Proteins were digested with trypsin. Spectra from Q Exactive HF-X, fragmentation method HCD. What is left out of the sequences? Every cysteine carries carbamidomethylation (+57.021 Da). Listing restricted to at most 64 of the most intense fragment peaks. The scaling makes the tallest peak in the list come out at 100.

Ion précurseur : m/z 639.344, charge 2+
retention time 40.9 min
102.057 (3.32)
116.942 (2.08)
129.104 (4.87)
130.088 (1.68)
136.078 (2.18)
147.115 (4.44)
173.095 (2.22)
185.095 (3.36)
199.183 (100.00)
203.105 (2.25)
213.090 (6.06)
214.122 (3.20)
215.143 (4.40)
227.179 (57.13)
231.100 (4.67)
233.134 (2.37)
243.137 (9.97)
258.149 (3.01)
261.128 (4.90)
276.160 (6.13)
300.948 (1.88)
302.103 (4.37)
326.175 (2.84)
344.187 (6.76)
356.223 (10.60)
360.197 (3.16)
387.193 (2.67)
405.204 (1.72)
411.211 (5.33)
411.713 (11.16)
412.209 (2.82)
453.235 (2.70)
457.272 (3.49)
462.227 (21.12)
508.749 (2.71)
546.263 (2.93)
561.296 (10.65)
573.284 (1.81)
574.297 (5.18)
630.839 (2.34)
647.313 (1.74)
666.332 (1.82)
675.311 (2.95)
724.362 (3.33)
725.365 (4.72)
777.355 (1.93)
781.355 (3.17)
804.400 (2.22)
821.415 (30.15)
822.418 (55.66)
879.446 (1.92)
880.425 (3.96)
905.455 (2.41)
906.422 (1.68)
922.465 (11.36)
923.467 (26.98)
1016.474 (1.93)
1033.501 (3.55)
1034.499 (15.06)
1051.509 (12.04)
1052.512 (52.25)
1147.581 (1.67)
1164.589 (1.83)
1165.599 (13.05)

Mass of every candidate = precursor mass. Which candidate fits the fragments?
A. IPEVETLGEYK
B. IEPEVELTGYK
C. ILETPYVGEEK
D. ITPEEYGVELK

(C)
Totals of matched b and y ions: 2 for A, 3 for B, 14 for C and 3 for D.

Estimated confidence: almost certain, 99%
Ions assigned: imm(E) (102.057), y(1)-H2O (129.104), y(1)-NH3 (130.088), imm(Y) (136.078), y(1) (147.115), a(2) (199.183), ET-CO internal (203.105), ET-H2O internal (213.090), LE-CO internal (215.143), b(2) (227.179), ET internal (231.100), LE internal (243.137), y(2)-H2O (258.149), PY internal (261.128), y(2) (276.160), LET-H2O internal (326.175), LET internal (344.187), b(3) (356.223), PYV internal (360.197), y(3)-H2O (387.193), y(3) (405.204), y(7)++ (411.211), b(4) (457.272), y(4) (462.227), PYVGE internal (546.263), y(5) (561.296), PYVGEE internal (675.311), y(6) (724.362), y(7) (821.415), y(8) (922.465), y(9)-H2O (1033.501), y(9) (1051.509), y(10) (1164.589)